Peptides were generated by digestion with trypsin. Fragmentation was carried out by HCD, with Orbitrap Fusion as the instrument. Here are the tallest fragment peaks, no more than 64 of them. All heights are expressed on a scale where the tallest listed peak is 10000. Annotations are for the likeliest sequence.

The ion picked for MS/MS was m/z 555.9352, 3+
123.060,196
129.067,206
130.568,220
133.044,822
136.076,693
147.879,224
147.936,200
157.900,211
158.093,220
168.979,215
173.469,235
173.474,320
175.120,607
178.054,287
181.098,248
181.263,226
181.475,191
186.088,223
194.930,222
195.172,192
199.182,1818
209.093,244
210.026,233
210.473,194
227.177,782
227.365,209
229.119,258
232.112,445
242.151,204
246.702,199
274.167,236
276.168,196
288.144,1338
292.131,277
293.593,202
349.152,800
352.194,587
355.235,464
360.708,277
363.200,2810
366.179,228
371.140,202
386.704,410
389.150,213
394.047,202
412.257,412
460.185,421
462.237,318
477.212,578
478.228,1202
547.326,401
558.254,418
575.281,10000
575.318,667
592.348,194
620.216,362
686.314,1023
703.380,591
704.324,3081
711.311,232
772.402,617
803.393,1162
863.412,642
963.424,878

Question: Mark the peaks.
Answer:
175.120  y1+
276.168  y2+
363.200  y3+
478.228  y4+
575.281  y5+
288.144  y5++
704.324  y6+
803.393  y7+
963.424  y8+
227.177  b2+
355.235  b3+
412.257  b4+
575.318  b5+
703.380  b6+
863.412  b7+
158.093  y1-NH3+
558.254  y5-NH3+
686.314  y6-H2O+
711.311  y12-H2O++
199.182  a2+
547.326  a5+
186.088  internal QG
229.119  internal VE
242.151  internal IQ
292.131  internal YQ
349.152  internal QGY
371.140  internal C[Carbamidomethyl]VE-H2O
389.150  internal C[Carbamidomethyl]VE
462.237  internal IQGY
477.212  internal QGYQ
133.044  imm(C(cam))
136.076  imm(Y)

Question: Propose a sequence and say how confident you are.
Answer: IIQGYQC[Carbamidomethyl]VEPDSTR [confident, 99%]

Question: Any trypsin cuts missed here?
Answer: There are none.

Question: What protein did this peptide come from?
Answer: Hydrazine synthase subunit alpha (kuste2861, Q1Q0T2, Kuenenia stuttgartiensis), residues 491 to 504.

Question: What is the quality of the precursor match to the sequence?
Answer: Error in ppm: +0.6 (calculated m/z 555.9349).

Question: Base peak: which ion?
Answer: The peak at m/z 575.281 is assigned to y5+, which represents the last 5 residues (PDSTR), charge 1+.